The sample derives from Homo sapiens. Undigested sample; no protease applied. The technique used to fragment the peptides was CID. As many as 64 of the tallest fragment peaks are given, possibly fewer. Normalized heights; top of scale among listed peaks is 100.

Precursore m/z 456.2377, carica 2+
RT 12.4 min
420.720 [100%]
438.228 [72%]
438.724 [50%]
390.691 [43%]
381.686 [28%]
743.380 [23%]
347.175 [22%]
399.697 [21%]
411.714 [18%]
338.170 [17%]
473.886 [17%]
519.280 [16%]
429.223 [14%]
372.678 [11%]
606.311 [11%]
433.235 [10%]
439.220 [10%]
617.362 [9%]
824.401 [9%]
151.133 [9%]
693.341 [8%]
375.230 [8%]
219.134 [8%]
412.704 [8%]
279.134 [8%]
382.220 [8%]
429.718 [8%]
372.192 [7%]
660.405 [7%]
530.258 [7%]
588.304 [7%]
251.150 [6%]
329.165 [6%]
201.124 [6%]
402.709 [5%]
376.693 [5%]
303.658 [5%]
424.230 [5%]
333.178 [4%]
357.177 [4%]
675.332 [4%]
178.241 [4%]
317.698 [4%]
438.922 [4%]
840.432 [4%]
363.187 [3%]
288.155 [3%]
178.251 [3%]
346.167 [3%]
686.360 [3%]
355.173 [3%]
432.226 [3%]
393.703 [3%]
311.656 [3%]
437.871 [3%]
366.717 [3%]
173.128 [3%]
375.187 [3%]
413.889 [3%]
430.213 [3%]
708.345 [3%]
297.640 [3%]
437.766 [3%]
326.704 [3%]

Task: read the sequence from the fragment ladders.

The 2+ precursor ion, m/z 456.2377, has neutral mass 910.461 Da.

y ladder, starting at 19.018 for water plus a proton, read from the C-terminus:
y2 219.134: +200.116 = a gap consistent with L/I + S, or T + V
y? 530.258: +311.124 = an unread stretch
y? 686.360: +156.102 = R
y? 743.380: +57.020 = G
y? 840.432: +97.052 = P
Last y ion to MH+: 71.04 = A

Reading the b ions from the N-terminus, with a proton (1.007) as the start:
b? 382.220: +381.213 = an unread stretch
b? 519.280: +137.060 = H
b? 606.311: +87.031 = S
b? 693.341: +87.030 = S
Subtracting water and the last b ion from MH+: 200.12 = a gap consistent with L/I + S, or T + V

Sequence with mass gaps: APGRHSS{200.116}.

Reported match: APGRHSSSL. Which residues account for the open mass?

Gap 200.116 -> SL (200.116)
Calculated mass 910.462 Da; observed 910.461 Da.

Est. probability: 0.99
Fragment ions: 201.124 -> y2-H2O; 219.134 -> y2; 288.155 -> y3-H2O; 303.658 -> b6++; 338.170 -> b7-H2O++; 347.175 -> b7++; 363.187 -> y7-H2O++; 372.192 -> y7++; 375.187 -> y4-H2O; 381.686 -> b8-H2O++; 382.220 -> b4; 390.691 -> b8++; 411.714 -> y8-H2O++; 420.720 -> y8++; 519.280 -> b5; 530.258 -> y5; 588.304 -> b6-H2O; 606.311 -> b6; 675.332 -> b7-H2O; 686.360 -> y6; 693.341 -> b7; 743.380 -> y7; 840.432 -> y8